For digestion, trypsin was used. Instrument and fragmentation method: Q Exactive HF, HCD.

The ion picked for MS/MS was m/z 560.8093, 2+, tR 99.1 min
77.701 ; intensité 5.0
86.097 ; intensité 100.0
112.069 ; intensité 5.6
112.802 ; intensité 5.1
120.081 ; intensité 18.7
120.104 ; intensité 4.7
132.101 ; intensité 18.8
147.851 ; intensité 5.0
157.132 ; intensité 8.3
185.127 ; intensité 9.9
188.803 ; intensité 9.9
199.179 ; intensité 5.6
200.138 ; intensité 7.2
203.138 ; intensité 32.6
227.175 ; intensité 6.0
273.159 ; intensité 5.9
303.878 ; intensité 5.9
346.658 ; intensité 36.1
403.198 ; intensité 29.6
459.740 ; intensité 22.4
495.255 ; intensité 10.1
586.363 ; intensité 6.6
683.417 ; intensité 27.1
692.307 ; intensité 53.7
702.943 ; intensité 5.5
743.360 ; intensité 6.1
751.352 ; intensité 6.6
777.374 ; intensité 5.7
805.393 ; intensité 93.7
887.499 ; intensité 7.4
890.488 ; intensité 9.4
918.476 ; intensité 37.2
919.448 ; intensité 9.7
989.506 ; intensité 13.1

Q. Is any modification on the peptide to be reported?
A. None to report.

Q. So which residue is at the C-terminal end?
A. Residue: leucine or isoleucine (L/I).

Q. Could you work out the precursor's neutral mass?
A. 1119.604 Da, the result of (m/z minus 1.00728) times 2.

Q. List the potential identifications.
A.
1) FFSIFYLAI, 0.95

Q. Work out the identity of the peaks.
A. 86.097 (Imm-L/I); 120.081 (Imm-F); 132.101 (y1); 185.127 (y2-H2O); 203.138 (y2); 495.255 (b4); 805.393 (b6); 918.476 (b7); 989.506 (b8)

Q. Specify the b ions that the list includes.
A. b4, b6, b7 and b8.

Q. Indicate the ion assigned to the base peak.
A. The identity of the m/z 86.097 peak is Imm-L/I: the immonium ion of leucine or isoleucine.